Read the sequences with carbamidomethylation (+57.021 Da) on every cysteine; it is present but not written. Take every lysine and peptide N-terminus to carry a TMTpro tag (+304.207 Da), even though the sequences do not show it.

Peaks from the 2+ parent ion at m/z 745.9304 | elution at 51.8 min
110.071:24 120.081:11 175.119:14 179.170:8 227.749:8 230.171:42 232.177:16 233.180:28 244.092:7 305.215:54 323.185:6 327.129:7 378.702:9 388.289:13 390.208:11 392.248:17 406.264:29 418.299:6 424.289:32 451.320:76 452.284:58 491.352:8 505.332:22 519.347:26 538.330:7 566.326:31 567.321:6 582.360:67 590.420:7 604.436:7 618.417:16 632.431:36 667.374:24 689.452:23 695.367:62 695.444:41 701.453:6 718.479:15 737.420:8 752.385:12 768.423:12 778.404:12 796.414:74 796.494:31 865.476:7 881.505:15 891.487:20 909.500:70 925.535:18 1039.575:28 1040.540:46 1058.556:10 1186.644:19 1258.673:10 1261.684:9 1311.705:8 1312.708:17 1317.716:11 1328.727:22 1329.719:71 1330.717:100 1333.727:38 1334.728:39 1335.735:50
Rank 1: FNETLMK, 99%
PTMs: only the fixed ones
Chemical formula: C55[13C]14H113N11[15N]4O18S
Precursor error: +0.2 ppm
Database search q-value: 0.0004
Protein match: WD repeat-containing protein 36 (WDR36, Q8NI36)
Annotated peaks:
  451.320 y1+
  582.360 y2+
  695.444 y3+
  796.494 y4+
  925.535 y5+
  1039.575 y6+
  452.284 b1+
  566.326 b2+
  695.367 b3+
  796.414 b4+
  909.500 b5+
  1040.540 b6+
  778.404 b4-H2O+
  891.487 b5-H2O+
  424.289 a1+
  538.330 a2+
  667.374 a3+
  768.423 a4+
  881.505 a5+
  737.420 prec-NH3++
  244.092 int. NE
  120.081 imm(F)
  305.215 whole tag

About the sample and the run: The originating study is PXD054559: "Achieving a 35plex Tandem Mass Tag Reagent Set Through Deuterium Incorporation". The sample analysed here came from Homo sapiens. Sample conditions: material: cells. Proteolytic enzyme: trypsin. The peptide ions were fragmented by HCD.